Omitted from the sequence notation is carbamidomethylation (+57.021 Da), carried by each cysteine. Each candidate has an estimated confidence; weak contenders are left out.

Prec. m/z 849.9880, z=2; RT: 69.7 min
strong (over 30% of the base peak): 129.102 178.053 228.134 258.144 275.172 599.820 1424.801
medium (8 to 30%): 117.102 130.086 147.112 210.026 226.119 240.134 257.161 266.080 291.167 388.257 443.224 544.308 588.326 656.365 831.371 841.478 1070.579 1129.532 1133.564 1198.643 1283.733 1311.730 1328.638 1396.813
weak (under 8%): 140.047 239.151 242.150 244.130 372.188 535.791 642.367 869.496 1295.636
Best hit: VQFGRPLASNQLIQK 99%
Mods: none | Formula: C76H127N23O21 | Mass error: +2.2 ppm | Intensity explained: 63% | Protein: glutaryl-CoA dehydrogenase (ETF) (NEMVEDRAFT_v1g159736, A7RKC0)
Fragment matches: y1 = 147.112, y2 = 275.172, y3 = 388.257, b2 = 228.134, b5 = 588.326, b8 = 869.496, b10 = 1070.579, b10^2 = 535.791, b11 = 1198.643, b11^2 = 599.820, b12 = 1311.730, b12^2 = 656.365, b13 = 1424.801, y1-H2O = 129.102, y1-NH3 = 130.086, y2-H2O = 257.161, y2-NH3 = 258.144, a12 = 1283.733, a13 = 1396.813, parent-NH3^2 = 841.478, internal-QL = 242.150, internal-SNQL = 443.224

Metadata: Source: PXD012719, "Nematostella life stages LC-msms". The sample material stems from Nematostella vectensis. Enzyme used for proteolysis: trypsin. The peptide ions were fragmented by HCD; the mass spectrometer was Q Exactive.